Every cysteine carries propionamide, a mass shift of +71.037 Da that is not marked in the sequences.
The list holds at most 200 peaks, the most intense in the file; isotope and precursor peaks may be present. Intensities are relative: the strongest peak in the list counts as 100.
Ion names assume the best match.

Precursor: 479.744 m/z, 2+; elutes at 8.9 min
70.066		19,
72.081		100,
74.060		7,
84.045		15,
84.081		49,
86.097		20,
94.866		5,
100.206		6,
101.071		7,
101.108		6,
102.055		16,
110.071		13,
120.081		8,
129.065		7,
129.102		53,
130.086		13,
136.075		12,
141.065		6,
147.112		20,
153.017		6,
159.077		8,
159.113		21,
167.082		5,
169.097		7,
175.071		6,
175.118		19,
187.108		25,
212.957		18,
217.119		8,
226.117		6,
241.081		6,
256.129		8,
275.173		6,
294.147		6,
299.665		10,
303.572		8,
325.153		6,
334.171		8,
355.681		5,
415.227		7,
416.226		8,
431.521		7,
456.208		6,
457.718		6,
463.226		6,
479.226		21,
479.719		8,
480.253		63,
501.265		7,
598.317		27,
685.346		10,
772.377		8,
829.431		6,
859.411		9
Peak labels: Imm-P at 70.07 | Imm-V at 72.08 | Imm-E-H2O at 84.05 | Imm-K-NH3 at 84.08 | Imm-Q at 101.07 | Imm-K at 101.11 | Imm-E at 102.06 | y1-H2O at 129.10 | y1-NH3 at 130.09 | y1 at 147.11 | a2 at 159.11 | b2-H2O at 169.10 | internal SS at 175.07 | b2 at 187.11 | b3-H2O at 256.13 | y2 at 275.17 | y5^2 at 299.67 | y6-H2O^2 at 334.17 | y4 at 501.27 | y5 at 598.32 | y6 at 685.35 | y7 at 772.38 | y8 at 859.41
Sequence: VSSSPPEQK - near certain
Mods: none | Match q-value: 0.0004 | From protein: E3 ubiquitin-protein ligase RNF135 (RNF135, F1MGD1) | Organism: Bos taurus | Neutral mass: 957.473 Da | Order not shown by the fragments: P6-E7

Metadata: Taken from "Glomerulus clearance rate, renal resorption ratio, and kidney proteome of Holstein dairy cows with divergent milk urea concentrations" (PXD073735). The origin of the sample is Bos taurus. The peptides result from digestion with trypsin. Acquisition was done on Q Exactive HF.